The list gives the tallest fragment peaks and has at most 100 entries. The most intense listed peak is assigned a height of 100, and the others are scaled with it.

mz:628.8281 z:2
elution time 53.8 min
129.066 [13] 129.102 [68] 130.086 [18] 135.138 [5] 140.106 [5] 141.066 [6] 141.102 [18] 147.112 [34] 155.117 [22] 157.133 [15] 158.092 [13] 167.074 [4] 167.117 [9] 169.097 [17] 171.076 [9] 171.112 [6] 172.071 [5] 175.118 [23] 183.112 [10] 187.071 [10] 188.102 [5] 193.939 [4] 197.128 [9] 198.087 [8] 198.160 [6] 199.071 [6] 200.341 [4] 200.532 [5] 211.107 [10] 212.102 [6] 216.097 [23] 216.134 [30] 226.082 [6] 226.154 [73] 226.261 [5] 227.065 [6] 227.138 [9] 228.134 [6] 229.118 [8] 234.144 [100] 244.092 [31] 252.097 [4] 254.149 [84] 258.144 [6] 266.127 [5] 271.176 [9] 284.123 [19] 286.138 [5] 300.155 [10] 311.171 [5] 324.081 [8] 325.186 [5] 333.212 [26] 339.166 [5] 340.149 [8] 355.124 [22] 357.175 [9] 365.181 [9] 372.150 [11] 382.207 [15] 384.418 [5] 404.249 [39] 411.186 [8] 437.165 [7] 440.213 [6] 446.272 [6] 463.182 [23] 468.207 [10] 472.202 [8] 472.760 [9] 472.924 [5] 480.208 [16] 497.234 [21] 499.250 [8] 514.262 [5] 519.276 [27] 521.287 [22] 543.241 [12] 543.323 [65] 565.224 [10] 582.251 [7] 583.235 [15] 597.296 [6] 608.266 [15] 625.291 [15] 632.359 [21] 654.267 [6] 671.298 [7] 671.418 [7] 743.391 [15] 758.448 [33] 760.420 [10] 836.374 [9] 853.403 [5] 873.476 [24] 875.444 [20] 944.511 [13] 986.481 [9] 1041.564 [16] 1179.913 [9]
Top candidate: [Delta:H(2)C(2)]-LNQDQLDAVSK
Confidence: 0.90
Modifications: an acetaldehyde adduct on the N-terminus | Monoisotopic mass: 1255.6408 Da | Error: +0.6 ppm | Explained intensity: 54% | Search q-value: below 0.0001 | From protein: Caprin-1 (CAPRIN1, Q14444) | Residues: 88-98 | Organism: Homo sapiens | Neutral mass: 1255.642 Da | Order not fixed by the main ion series: none
Peak assignments: y1 +K at 147.112, y2 +S at 234.144, y3 +V at 333.212, y4 +A at 404.249, y5 +D at 519.276, y6 +L at 632.359, y7 +Q at 760.420, y8 +D at 875.444, b1 +[Delta:H(2)C(2)]-L at 140.106, b2 +N at 254.149, b3 +Q at 382.207, b4 +D at 497.234, b5 +Q at 625.291, b7 +LD at 853.403, y1-H2O at 129.102, y1-NH3 at 130.086, y2-H2O at 216.134, y7-NH3 at 743.391, y9-NH3 at 986.481, b3-NH3 at 365.181, b4-NH3 at 480.208, b5-NH3 at 608.266, b7-NH3 at 836.374, a2 at 226.154, a5 at 597.296, int AV at 171.112, int DA at 187.071, int QD-CO at 216.097, int LD at 229.118, int QD at 244.092, int AVS at 258.144, int DAV at 286.138, int LDA at 300.155, int DQL at 357.175, int QDQ at 372.150, int DQLD at 472.202

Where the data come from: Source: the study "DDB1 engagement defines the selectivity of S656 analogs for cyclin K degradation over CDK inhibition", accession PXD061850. Species sampled: Homo sapiens. Sample details: strain: OCI-AML5; material: cells. Digested with trypsin. Note that the data were acquired on Q Exactive HF with HCD fragmentation.